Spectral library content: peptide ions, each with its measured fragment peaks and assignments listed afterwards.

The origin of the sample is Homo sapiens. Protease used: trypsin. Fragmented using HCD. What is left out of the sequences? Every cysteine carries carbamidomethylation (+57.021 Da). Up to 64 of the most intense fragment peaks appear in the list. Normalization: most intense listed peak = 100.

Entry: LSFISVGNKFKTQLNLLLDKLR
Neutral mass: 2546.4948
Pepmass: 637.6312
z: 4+
101.07[7] immonium Q
102.06[4]
120.08[100] immonium F
129.10[42]
155.12[5]
159.11[21] internal SV-28
173.13[20] a2
175.12[20] y1
183.11[10] b2-18
187.11[6] internal SV
200.14[9] y3-17^2
201.12[20] b2
207.11[19] internal SF-28
226.12[5]
228.13[6] internal LN
229.12[11] internal LD
233.16[37]
235.11[14] internal SF
242.19[5] internal KL
243.11[5]
244.09[7]
245.08[12]
261.16[10]
276.13[7]
283.14[5]
288.20[5] y2
330.18[19] b3-18
339.17[4]
344.14[10]
348.19[7] b3
416.30[28] y3
417.21[4]
468.27[7]
478.26[6]
510.26[6]
531.33[15] y4
551.30[5]
566.80[8]
615.30[6]
616.33[9]
634.37[5]
644.41[31] y5
665.87[6]
666.37[6]
680.34[7]
696.42[6] y18^3
744.34[8]
755.90[4]
757.49[27] y6
787.90[6]
788.40[7]
827.41[21]
870.58[11] y7
891.41[18]
951.07[9] y16^2
955.51[12]
984.62[14] y8
1019.51[8]
1044.13[8] y18^2
1068.59[7]
1097.71[8] y9
1132.60[6]
1326.81[6] y11
1327.80[4]
ID confidence: high

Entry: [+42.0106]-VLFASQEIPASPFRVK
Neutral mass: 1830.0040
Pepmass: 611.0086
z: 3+
101.07[5] immonium Q
102.05[8] immonium E
114.09[24] a1
120.08[8] immonium F
136.08[8]
169.10[5] internal PA
209.16[5]
219.11[6] internal FA
227.18[31] a2
247.11[5]
255.17[22] b2
256.13[5] internal PAS
258.11[5] internal QE
345.14[11] internal SQE
355.07[10]
356.07[11]
402.24[15] b3
416.18[9] internal ASQE
451.27[20] y8^2
473.27[14] b4
560.32[5]
563.26[8]
646.40[14] y5
679.89[7]
715.40[9] y13^2
733.43[19] y6
734.44[6]
788.93[12] y14^2
789.95[4]
804.47[9] y7
805.51[4]
817.41[10] b7
901.52[100] y8
915.44[4]
974.61[5]
1009.61[5]
1014.64[6]
1143.69[6]
ID confidence: high

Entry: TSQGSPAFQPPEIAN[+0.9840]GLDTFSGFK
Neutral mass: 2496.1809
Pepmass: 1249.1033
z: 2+
120.08[6] immonium F
169.10[14] internal PA
273.12[2] internal SQG
276.14[6] internal FQ
299.14[2] b3-18
316.17[9] internal PAF
324.16[2] internal PPE
333.19[11] y3-18
351.20[3] y3
374.17[2] b4
399.20[2]
408.15[3]
417.21[3]
424.18[2]
425.18[3]
438.24[10] y4
443.19[9] b5-18
444.23[29] internal PAFQ
445.22[8]
460.22[3]
461.20[4] b5
510.23[3]
571.25[3]
588.28[3]
611.28[8] b7-18
612.27[2]
623.31[3] internal PPEIAN[+0.9840]
629.29[3] b7
686.35[11] y6
740.34[3]
741.33[3]
758.35[9] b8-18
776.36[7] b8
793.39[4]
796.90[8]
797.40[26] y15^2
801.38[10] y7
868.40[3]
869.38[12]
886.41[17] b9-18
887.40[15] b9-17
904.43[20] b9
905.41[7]
908.44[8]
971.49[18] y9
1002.47[2]
1019.01[9] y19^2
1019.50[13]
1063.55[2]
1085.54[2]
1086.52[8] y10
1156.56[3]
1157.55[13] y11
1270.64[3] y12
1399.69[3] y13
1461.75[3]
1496.73[9] y14
1575.78[9] y15-18
1592.80[24]
1593.79[100] y15
1703.82[3] y16-18
1704.81[11] y16-17
1869.89[3]
2036.98[3]
ID confidence: high

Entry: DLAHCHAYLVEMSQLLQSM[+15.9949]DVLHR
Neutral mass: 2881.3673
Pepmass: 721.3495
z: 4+
101.07[27] immonium Q
102.06[14] immonium E
110.07[39] immonium H
120.08[100]
129.10[86]
130.07[15]
136.08[88] immonium Y
157.13[14]
159.09[17]
175.12[62] y1
185.16[14]
197.13[8]
201.12[59] a2
216.10[26] internal SQ
219.15[50]
229.12[31] b2
242.15[15] internal QL
242.19[15]
247.14[15]
279.13[18]
312.18[20] y2
353.66[27]
362.17[43]
367.66[25] b6^2
389.18[18]
403.17[53] b7^2
416.22[13]
425.26[23] y3
432.26[17]
470.71[31]
484.71[50] b8^2
524.33[24] y4
527.25[18]
541.25[45] b9^2
590.78[22] b10^2
591.27[31]
631.25[7]
639.35[16] y5
646.39[13]
655.30[44] b11^2
710.36[17]
734.30[19] b6
751.94[12]
753.37[18]
764.34[8] b13^2
805.33[33] b7
809.43[31] y7-64
810.40[19]
832.97[15]
854.41[40]
873.41[27] y7
897.50[21]
937.48[30] y8-64
952.51[7]
953.03[24]
953.51[19]
961.53[38]
967.50[44]
968.39[17] b8
1001.48[26] y8
1050.56[15] y9-64
1081.49[21] b9
1181.53[15]
1195.60[39]
ID confidence: high